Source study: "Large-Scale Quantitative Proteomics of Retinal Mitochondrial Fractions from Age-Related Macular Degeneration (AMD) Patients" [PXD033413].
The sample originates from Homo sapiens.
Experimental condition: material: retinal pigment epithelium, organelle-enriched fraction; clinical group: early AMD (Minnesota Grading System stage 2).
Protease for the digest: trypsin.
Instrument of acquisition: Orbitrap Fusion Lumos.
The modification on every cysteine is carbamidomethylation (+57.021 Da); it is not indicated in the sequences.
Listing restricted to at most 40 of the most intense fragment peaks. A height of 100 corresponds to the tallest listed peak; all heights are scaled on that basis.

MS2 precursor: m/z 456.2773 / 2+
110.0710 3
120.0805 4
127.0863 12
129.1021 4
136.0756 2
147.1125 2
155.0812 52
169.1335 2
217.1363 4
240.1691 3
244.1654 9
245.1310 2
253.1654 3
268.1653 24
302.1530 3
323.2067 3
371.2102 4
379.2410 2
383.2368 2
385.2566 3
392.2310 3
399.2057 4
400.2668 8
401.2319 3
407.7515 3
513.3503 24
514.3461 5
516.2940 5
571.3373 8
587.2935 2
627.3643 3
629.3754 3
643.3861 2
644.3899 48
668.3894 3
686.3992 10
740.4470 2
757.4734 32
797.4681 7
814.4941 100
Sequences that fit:
- PGLMIRPK (prob. 0.99)
Modifications: none; Chemical formula: C41H74N12O9S; Calculated mass: 910.5422 Da; Error: -2.4 ppm; Explained intensity: 86%; Backbone bonds with an ion: 7 of 7; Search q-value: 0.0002; Protein match: Sodium/potassium-transporting ATPase subunit beta-2 (ATP1B2, P14415); Protein positions: 80-87; Protein's organism: Homo sapiens; Precursor neutral mass: 910.540 Da; Order not shown by the fragments: none
Peak annotations:
- 127.09: a2
- 129.10: y1-H2O
- 147.11: y1
- 155.08: b2
- 217.14: int LM-CO
- 240.17: a3
- 244.17: y2
- 245.13: int LM
- 268.17: b3
- 302.15: int GLM
- 371.21: a4
- 379.24: y6++
- 383.24: y3-NH3
- 399.21: b4
- 400.27: y3
- 401.23: int MIR
- 407.75: y7++
- 513.35: y4
- 627.36: y5-NH3
- 644.39: y5
- 668.39: b6
- 740.45: y6-NH3
- 757.47: y6
- 797.47: y7-NH3
- 814.49: y7